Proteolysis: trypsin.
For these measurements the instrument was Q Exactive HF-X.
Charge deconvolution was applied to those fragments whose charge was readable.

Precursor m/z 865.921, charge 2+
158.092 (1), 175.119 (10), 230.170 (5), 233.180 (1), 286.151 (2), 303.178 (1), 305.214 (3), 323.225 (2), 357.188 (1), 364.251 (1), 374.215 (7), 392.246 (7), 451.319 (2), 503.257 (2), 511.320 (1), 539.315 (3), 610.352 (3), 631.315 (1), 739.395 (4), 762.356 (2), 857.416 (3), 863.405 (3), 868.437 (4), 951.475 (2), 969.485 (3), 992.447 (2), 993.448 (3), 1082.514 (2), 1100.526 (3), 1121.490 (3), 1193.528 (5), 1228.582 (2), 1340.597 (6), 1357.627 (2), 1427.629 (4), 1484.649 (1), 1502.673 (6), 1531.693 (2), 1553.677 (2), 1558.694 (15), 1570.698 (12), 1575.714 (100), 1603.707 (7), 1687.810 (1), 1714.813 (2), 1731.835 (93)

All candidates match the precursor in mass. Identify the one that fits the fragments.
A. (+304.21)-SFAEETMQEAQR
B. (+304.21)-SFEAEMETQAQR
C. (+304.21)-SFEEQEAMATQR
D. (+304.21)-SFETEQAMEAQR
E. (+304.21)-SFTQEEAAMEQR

A

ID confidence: high
Interpreted peaks:
175.119	y1
303.178	y2
374.215	y3
503.257	y4
631.315	y5
762.356	y6
863.405	y7
992.447	y8
1121.490	y9
392.246	b1
539.315	b2
610.352	b3
739.395	b4
868.437	b5
969.485	b6
1100.526	b7
1228.582	b8
1357.627	b9
158.092	y1-NH3
286.151	y2-NH3
357.188	y3-NH3
951.475	b6-H2O
1082.514	b7-H2O
1340.597	b9-NH3
364.251	a1
511.320	a2
305.214	cleaved tag